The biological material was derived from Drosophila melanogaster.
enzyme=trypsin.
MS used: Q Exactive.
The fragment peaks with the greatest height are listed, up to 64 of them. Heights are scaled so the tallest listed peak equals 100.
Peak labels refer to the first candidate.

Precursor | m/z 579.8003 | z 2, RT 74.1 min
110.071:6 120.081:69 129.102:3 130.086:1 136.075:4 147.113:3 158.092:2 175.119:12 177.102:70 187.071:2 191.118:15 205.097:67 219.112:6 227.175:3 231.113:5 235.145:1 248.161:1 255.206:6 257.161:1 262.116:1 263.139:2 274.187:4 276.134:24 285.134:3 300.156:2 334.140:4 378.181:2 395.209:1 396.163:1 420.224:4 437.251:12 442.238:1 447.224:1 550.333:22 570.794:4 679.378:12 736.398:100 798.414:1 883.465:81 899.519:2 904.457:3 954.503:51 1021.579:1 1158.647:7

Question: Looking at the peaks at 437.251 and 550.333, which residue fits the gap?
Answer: The interval measures 113.082 and matches leucine or isoleucine (L/I), residue mass 113.084.

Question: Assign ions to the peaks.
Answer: 175.12 [y1 +R] | 274.19 [y2 +V] | 437.25 [y3 +Y] | 550.33 [y4 +I] | 679.38 [y5 +E] | 736.40 [y6 +G] | 883.47 [y7 +F] | 442.24 [y7 2+] | 954.50 [y8 +A] | 205.10 [b2 +GF] | 276.13 [b3 +A] | 158.09 [y1-NH3] | 257.16 [y2-NH3] | 420.22 [y3-NH3] | 177.10 [a2] | 570.79 [precursor-H2O 2+] | 187.07 [internal GE] | 191.12 [internal FA-CO] | 219.11 [internal FA] | 235.15 [internal YV-CO] | 263.14 [internal YV] | 300.16 [internal GEI] | 334.14 [internal FGE] | 447.22 [internal FGEI] | 120.08 [imm F] | 136.08 [imm Y]

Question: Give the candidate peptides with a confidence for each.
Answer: GFAFGEIYVR, confident

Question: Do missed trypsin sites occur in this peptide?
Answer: It has none.

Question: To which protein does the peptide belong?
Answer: ABC transporter domain-containing protein (Dmel\CG1801, Q9VRG5), residues 1356 to 1365; number of other genes with the same peptide: 1.

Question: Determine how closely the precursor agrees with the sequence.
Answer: Against the calculated m/z of 579.8007, the error is -0.8 ppm.

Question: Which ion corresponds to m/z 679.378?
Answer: Ion y5 is the peak at m/z 679.378: the last 5 residues (EIYVR), charge 1+.